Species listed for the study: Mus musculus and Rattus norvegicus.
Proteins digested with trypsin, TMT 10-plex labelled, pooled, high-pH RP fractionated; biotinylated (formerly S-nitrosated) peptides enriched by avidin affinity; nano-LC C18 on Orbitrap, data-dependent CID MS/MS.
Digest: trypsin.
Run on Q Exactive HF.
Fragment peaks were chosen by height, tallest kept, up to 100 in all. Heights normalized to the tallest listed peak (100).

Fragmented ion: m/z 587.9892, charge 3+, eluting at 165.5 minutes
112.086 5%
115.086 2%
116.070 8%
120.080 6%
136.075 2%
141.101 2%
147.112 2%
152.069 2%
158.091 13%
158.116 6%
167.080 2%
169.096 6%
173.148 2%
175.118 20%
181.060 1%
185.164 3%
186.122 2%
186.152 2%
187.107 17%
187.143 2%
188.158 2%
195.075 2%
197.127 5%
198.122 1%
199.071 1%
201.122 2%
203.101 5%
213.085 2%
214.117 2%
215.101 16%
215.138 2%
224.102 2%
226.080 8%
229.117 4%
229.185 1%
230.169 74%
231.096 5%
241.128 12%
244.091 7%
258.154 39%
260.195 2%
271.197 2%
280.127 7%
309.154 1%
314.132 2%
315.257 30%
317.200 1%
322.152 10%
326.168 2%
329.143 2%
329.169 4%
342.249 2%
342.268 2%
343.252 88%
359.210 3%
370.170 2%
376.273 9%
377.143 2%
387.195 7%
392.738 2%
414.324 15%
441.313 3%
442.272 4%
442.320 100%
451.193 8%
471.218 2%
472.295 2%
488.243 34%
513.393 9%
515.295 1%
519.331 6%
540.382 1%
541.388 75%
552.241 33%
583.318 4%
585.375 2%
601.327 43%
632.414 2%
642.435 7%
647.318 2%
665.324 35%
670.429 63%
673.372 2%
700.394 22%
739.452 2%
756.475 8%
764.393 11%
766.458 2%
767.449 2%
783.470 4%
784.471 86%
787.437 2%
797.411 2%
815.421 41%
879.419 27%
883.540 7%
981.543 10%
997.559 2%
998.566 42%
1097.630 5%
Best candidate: [TMT6plex]-LVVENVDVLTQ[Deamidated]M[Oxidation]R 99%
Mods: a TMT 6/10/11-plex tag on the N-terminus, deamidation on Q11 and oxidation on M12
Elemental formula: C73[13C]4H133N18[15N]O25S
Monoisotopic mass: 1760.9545 Da
Cleavages seen: 12 of 12
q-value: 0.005
Order not fixed by the main ion series: none
Assignments:
- immonium R-NH3, 112.086
- y1-NH3, 158.091
- y1, 175.118
- int NV-CO, 186.122
- int VD-CO, 187.107
- int LT-CO, 187.143
- int LT-H2O, 197.127
- int VE-CO, 201.122
- int TQ[Deamidated]-CO, 203.101
- int TQ[Deamidated]-H2O, 213.085
- int NV, 214.117
- int VD, 215.101
- int LT, 215.138
- int EN-H2O, 226.080
- int VE, 229.117
- intact tag, 230.169
- int TQ[Deamidated], 231.096
- int EN, 244.091
- y2-CH4SO, 258.154
- a1, 315.257
- y2, 322.152
- int NVD, 329.143
- b1, 343.252
- y3-CH4SO, 387.195
- a2, 414.324
- b2, 442.320
- y3, 451.193
- y4-CH4SO, 488.243
- a3, 513.393
- b3, 541.388
- y4, 552.241
- y5-CH4SO, 601.327
- a4, 642.435
- y5-H2O, 647.318
- y5, 665.324
- b4, 670.429
- y6-CH4SO, 700.394
- a5, 756.475
- y6, 764.393
- b5-H2O, 766.458
- b5-NH3, 767.449
- b5, 784.471
- y7-CH4SO, 815.421
- y7, 879.419
- b6, 883.540
- b7-NH3, 981.543
- b7, 998.566
- b8, 1097.630